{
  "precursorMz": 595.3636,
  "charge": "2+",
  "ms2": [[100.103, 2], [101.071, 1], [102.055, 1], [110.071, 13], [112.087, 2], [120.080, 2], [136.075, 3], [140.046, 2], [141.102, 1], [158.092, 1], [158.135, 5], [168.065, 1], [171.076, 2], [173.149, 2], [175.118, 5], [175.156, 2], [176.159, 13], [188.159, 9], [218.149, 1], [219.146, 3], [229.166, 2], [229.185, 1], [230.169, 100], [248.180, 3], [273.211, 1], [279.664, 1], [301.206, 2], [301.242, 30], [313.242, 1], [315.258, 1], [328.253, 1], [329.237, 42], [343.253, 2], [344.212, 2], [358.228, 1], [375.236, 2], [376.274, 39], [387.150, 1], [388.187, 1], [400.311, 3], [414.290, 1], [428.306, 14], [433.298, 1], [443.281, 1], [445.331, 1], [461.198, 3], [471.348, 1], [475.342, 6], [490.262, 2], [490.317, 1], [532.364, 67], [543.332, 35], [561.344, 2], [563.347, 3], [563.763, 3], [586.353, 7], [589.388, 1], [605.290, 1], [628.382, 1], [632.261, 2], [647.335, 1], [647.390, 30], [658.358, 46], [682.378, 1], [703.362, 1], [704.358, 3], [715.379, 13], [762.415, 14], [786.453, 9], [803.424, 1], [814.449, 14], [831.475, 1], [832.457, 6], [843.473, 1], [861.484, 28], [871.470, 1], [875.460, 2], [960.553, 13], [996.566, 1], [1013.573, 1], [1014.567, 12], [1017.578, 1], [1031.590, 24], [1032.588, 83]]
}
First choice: [TMT6plex]-VVDDGVK[TMT6plex]
Probability correct: 99%
Close rivals: -
Theoretical neutral mass: 1188.7120 Da; Explained intensity: 65%; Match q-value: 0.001; Protein's organism: Nematostella vectensis; Measured neutral mass: 1188.713 Da
Annotation:
376.274	y1 +K[TMT6plex]
475.342	y2 +V
532.364	y3 +G
647.390	y4 +D
762.415	y5 +D
861.484	y6 +V
329.237	b1 +[TMT6plex]-V
428.306	b2 +V
543.332	b3 +D
658.358	b4 +D
715.379	b5 +G
814.449	b6 +V
843.473	y6-H2O
301.242	a1
400.311	a2
786.453	a6
586.353	prec-H2O²⁺
387.150	internal-VDDG
230.169	whole tag

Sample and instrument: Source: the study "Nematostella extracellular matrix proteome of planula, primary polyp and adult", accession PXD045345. Sample source (organism): Nematostella vectensis. The sample: material: decellularized mesoglea (extracellular matrix). The proteins underwent trypsin digestion. Which instrument? Q Exactive.